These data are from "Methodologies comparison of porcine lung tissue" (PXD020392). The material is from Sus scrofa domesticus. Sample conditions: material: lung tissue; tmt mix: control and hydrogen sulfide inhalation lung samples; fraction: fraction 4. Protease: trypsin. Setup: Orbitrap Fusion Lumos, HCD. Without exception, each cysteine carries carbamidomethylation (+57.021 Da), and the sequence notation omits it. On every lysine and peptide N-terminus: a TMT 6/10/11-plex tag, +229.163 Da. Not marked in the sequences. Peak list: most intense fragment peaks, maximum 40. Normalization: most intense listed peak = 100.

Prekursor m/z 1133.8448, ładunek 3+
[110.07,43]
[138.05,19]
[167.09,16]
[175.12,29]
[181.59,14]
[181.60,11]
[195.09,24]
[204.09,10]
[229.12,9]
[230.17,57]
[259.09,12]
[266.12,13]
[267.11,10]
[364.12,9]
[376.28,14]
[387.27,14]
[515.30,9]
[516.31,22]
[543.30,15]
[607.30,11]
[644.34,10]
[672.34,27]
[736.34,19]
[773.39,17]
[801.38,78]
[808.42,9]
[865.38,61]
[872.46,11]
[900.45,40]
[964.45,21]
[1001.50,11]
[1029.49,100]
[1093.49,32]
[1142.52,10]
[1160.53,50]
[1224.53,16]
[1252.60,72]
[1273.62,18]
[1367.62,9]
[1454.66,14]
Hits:
1) M[Oxidation]TEEEVEMLVAGHEDSN[Deamidated]GCINYEELVR: secure, 98%
Modified residues: oxidation on M1 and deamidation on N17; Elemental formula: C138[13C]4H224N35[15N]O54S3; Matched intensity: 78%; Cleavages seen: 13 of 26; Observed mass: 3398.513 Da; Residues the ladder does not order: M1-E3, L9-D15, G18-N21, Y22-E23, L25-V26
Annotation:
175.12	y1
387.27	y3
516.31	y4
808.42	y6
1252.60	y10
1367.62	y11
1454.66	y12
607.30	b3
736.34	b4
865.38	b5
964.45	b6
1093.49	b7
1224.53	b8
543.30	b3-CH4SO
672.34	b4-CH4SO
801.38	b5-CH4SO
900.45	b6-CH4SO
1029.49	b7-CH4SO
1160.53	b8-CH4SO
1273.62	b9-CH4SO
266.12	internal AGH
110.07	imm(H)
230.17	tag ion